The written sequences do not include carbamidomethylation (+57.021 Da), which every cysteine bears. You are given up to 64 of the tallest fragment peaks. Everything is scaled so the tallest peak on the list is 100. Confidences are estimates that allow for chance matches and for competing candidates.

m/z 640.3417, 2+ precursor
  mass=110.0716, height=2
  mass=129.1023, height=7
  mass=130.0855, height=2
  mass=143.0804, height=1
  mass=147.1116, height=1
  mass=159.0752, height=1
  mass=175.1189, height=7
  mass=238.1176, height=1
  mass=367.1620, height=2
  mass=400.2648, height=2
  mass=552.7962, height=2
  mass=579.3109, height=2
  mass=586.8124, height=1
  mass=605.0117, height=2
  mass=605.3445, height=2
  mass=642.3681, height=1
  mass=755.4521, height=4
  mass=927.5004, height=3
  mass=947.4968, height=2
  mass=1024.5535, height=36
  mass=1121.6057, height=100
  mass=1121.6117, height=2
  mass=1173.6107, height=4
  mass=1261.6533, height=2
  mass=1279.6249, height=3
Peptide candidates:
#1 ASPPGDLQNPKR 99%
Bond coverage: 7 of 11
Precursor neutral mass: 1278.669 Da
Peaks accounted for: 175.1189 y1+, 400.2648 y3+, 642.3681 y5+, 755.4521 y6+, 927.5004 y8+, 1024.5535 y9+, 1121.6057 y10+, 159.0752 b2+, 552.7962 y10-NH3++, 238.1176 b3-H2O+, 367.1620 PPGD internal

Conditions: The sample was taken from Homo sapiens. Recorded for this sample: strain: LN308 glioblastoma cell line; material: conditioned medium (secretome); medium: serum-free DMEM; extract: ethanol-precipitated proteins, tryptic digest. The proteins were cleaved with trypsin. Instrument used: Q Exactive.